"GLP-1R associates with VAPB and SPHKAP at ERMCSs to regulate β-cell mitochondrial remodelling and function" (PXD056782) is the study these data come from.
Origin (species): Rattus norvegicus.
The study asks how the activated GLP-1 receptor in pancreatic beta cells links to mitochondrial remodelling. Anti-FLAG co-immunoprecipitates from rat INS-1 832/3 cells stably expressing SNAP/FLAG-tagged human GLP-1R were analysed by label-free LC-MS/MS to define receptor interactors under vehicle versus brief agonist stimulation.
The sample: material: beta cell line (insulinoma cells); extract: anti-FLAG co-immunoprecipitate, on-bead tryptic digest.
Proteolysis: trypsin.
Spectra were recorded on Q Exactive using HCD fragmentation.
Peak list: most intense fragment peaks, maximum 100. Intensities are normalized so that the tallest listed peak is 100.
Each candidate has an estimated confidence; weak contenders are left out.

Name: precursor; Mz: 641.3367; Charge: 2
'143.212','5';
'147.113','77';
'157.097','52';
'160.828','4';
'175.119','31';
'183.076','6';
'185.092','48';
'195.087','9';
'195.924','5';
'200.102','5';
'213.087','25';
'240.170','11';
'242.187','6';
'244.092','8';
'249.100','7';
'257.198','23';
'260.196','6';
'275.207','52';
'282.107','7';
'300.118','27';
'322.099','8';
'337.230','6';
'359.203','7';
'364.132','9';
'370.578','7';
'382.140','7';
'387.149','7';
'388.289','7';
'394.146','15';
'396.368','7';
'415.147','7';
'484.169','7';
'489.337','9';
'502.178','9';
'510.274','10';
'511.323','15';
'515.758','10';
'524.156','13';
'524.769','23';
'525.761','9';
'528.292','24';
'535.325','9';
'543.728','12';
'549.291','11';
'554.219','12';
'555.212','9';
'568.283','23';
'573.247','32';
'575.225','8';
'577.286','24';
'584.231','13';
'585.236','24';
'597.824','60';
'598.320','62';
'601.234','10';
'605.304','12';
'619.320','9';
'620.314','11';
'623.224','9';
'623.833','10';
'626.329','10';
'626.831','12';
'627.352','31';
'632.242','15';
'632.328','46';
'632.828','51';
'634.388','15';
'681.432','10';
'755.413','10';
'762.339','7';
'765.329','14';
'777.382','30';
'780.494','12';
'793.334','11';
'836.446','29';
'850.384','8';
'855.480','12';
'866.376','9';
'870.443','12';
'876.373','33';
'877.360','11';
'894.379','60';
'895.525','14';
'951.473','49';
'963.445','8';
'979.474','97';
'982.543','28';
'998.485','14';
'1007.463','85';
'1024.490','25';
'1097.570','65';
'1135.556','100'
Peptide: SPDSDVAVTLKK + a sodium ion in place of a proton (+21.982 Da) (site open)
Match confidence: 0.90
Not ruled out: nothing close
Observed mass: 1280.659 Da
Assignments: 147.11 = y1, 157.10 = a2, 185.09 = b2, 213.09 = PD internal, 242.19 = LK internal, 257.20 = y2-H2O, 275.21 = y2, 282.11 = b3-H2O, 300.12 = b3, 387.15 = b4, 388.29 = y3, 489.34 = y4, 524.16 = b5, 549.29 = y10²⁺, 568.28 = b11²⁺, 597.82 = y11²⁺, 623.22 = b6, 632.33 = precursor-H2O²⁺, 632.83 = precursor-NH3²⁺, 793.33 = b8, 876.37 = b9-H2O, 894.38 = b9, 895.53 = y8, 979.47 = a10, 982.54 = y9, 1007.46 = b10, 1097.57 = y10, 1135.56 = b11